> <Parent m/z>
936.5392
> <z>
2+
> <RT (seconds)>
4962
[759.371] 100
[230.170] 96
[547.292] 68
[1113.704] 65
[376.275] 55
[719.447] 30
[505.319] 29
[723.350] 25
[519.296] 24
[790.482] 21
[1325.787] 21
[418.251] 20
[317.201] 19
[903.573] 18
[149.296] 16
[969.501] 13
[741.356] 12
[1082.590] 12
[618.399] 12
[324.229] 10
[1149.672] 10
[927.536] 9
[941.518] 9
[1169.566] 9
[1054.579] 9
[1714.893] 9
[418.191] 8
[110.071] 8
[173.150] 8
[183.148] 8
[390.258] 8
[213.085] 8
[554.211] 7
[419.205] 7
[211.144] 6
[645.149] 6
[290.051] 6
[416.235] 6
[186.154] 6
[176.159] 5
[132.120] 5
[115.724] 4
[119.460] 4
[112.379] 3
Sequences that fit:
- [+229.1629]-STEPDPLLATLEK[+229.1629]: high, 99%
Modified residues: a TMT 6/10/11-plex tag on the N-terminus and a TMT 6/10/11-plex tag on K13; Elemental formula: C78[13C]8H144N16[15N]2O27; Calculated mass: 1871.0657 Da; Error: -1.0 ppm; Matched intensity: 81%; Bonds covered: 10 of 12; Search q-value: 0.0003; Peptide ends: one end was not made by the enzyme; Order taken from the database: P4-D5, P6-L7
Ion assignments: 183.148 [internal PL-CO], 211.144 [internal PL], 213.085 [internal PD], 230.170 [tag ion], 317.201 [b1], 324.229 [internal PLL], 376.275 [y1], 390.258 [a2], 418.251 [b2], 505.319 [y2], 519.296 [a3], 547.292 [b3], 618.399 [y3], 719.447 [y4], 741.356 [b5-H2O], 759.371 [b5], 790.482 [y5], 903.573 [y6], 927.536 [parent-H2O^2+], 941.518 [a7], 969.501 [b7], 1082.590 [b8], 1113.704 [y8], 1325.787 [y10]

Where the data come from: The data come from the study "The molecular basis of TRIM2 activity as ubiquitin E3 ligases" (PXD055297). The study covers Homo sapiens and Mus musculus. Conditions of this sample: method: TMT isobaric labelling, high pH reversed-phase fractionation, nanoLC-MS/MS DDA; fraction: fraction 10. enzyme=trypsin. Fragmentation | HCD.